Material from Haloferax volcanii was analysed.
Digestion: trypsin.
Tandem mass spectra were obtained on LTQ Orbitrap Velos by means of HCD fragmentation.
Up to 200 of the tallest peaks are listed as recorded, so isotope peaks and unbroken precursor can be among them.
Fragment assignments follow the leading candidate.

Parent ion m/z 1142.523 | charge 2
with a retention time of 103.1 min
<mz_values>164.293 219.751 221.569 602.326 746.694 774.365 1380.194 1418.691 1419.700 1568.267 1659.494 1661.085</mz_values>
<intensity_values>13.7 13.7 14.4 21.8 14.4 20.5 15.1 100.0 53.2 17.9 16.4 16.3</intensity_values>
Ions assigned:
602.326: y5
774.365: y7 +GD
1418.691: y13
1419.700: y13 isotope
Top hit: NSDDATYVPISAFEGDNIAER 0.60
Neutral mass: 2283.031 Da